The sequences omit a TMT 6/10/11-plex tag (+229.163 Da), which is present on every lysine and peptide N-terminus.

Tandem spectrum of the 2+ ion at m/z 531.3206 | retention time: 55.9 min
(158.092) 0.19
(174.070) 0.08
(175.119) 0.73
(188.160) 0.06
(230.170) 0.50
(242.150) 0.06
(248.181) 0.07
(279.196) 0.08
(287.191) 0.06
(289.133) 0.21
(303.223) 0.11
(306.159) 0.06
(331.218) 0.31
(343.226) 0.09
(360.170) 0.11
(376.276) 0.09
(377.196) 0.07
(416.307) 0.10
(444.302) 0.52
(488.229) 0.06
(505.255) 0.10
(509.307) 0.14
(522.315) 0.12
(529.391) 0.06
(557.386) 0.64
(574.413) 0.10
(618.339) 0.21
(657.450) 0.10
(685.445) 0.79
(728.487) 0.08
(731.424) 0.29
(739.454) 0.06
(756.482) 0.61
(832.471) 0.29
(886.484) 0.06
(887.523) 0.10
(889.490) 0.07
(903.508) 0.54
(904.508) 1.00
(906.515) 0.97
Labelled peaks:
158.092  y1-NH3
175.119  y1
230.170  tag ion
242.150  int. LQ
289.133  y2-NH3
303.223  a1
306.159  y2
331.218  b1
360.170  y3-NH3
377.196  y3
416.307  a2
444.302  b2
488.229  y4-NH3
505.255  y4
522.315  prec-H2O^2+
529.391  a3
557.386  b3
618.339  y5
657.450  a4
685.445  b4
728.487  a5
731.424  y6
739.454  b5-NH3
756.482  b5
887.523  b6
Peptide call: TILQAMR
Conf.: confident, 99%
PTMs: only the fixed ones
Cleavages seen: 6 of 6
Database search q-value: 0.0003
Species: Drosophila melanogaster

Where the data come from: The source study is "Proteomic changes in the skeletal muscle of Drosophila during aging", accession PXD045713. Taxonomy: Drosophila melanogaster. The sample: run type: fraction series; strain: w1118; material: thorax (skeletal muscle), male; mixed conditions: age 1 week and 8 weeks; fraction: 10. Digestion was done with trypsin. Spectra were acquired by HCD fragmentation; the instrument was Orbitrap Fusion.